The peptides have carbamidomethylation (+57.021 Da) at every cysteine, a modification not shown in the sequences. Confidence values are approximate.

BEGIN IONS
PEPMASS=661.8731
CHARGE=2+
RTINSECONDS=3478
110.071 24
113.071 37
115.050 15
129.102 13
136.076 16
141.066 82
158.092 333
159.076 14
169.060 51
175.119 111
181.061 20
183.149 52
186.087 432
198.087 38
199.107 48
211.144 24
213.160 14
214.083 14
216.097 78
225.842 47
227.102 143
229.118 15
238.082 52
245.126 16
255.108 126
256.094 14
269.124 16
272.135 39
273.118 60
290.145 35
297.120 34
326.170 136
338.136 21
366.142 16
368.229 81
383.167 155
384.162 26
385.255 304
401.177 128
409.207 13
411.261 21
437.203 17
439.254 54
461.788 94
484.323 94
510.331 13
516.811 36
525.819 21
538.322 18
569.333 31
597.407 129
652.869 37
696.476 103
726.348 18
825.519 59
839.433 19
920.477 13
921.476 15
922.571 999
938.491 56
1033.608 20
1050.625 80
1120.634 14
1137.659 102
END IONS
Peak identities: 175.119 y1 +R, 385.255 y3 +PI, 484.323 y4 +V, 597.407 y5 +L, 696.476 y6 +V, 825.519 y7 +E, 922.571 y8 +P, 461.788 y8^2+, 1050.625 y9 +Q, 525.819 y9^2+, 1137.659 y10 +S, 569.333 y10^2+, 186.087 b2 +NA, 273.118 b3 +S, 401.177 b4 +Q, 938.491 b9, 368.229 y3-NH3, 1033.608 y9-NH3, 516.811 y9-H2O^2+, 1120.634 y10-NH3, 169.060 b2-NH3, 255.108 b3-H2O, 256.094 b3-NH3, 383.167 b4-H2O, 920.477 b9-H2O, 158.092 a2, 245.126 a3, 652.869 precursor-H2O^2+, 141.066 int. AS-H2O, 159.076 int. AS, 183.149 int. PI-CO, 198.087 int. SQ-H2O, 199.107 int. PE-CO, 211.144 int. PI, 213.160 int. VL, 216.097 int. SQ, 227.102 int. PE, 229.118 int. EV, 326.170 int. PEV, 439.254 int. PEVL, 538.322 int. PEVLV, 921.476 b9-H2O 13C
Likeliest peptide: NASQPEVLVPIR, 99%
PTMs: none; Molecular formula: C58H99N17O18; Calculated mass: 1321.7354 Da; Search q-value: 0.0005; Organism: Homo sapiens; Observed mass: 1321.732 Da; Stretches of unproven order: N1-A2, P10-I11

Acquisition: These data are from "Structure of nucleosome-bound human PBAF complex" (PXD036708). The sample was obtained from Homo sapiens. The proteins had been digested by trypsin. Fragmentation was carried out by HCD, with Q Exactive as the instrument.